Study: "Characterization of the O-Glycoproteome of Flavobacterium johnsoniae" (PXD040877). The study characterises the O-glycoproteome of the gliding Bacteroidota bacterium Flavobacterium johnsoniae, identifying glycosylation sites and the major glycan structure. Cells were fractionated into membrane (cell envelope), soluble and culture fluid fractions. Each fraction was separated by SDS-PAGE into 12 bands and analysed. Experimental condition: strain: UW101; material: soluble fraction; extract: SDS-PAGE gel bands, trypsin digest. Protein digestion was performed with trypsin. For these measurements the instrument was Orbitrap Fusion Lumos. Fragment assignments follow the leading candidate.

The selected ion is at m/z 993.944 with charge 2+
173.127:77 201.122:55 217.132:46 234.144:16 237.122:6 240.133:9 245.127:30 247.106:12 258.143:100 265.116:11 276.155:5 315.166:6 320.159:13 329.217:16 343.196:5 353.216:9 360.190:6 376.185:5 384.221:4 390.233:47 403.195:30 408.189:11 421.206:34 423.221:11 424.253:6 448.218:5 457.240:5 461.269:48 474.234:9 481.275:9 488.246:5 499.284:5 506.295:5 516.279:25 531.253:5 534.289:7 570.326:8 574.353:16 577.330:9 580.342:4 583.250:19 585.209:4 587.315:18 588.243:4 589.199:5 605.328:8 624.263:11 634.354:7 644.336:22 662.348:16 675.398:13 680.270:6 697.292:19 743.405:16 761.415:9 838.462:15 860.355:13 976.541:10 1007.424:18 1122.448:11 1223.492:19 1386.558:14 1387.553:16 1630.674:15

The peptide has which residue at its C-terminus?
Residue: lysine (K).

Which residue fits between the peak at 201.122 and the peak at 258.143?
With a residue mass of 57.021, glycine (G) matches the gap of 57.021.

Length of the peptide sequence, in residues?
Length: 16 residues.

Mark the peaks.
* 173.127 = a(2)
* 201.122 = b(2)
* 240.133 = b(3)-H2O
* 258.143 = b(3)
* 276.155 = y(2)
* 353.216 = internal-VGVP
* 408.189 = internal-PFY
* 423.221 = y(3)
* 583.250 = y(4)
* 585.209 = internal-FYNC(+57.02)
* 624.263 = internal-PFYTD
* 680.270 = y(5)-NH3
* 697.292 = y(5)
* 860.355 = y(6)
* 1007.424 = y(7)
* 1122.448 = y(8)
* 1223.492 = y(9)
* 1386.558 = y(10)
* 1387.553 = y(10) isotope
* 1630.674 = y(12)

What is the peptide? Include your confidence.
TVGVPFYTDFYNC(+57.02)FEK (99%)

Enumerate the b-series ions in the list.
b2 and b3.

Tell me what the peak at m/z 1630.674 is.
The signal at m/z 1630.674 corresponds to y(12), namely the last 12 residues (PFYTDFYNCFEK), charge 1+.

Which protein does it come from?
HAD-superfamily hydrolase, subfamily IA, variant 3 (Fjoh_0002, A5FP25), residues 115 to 130.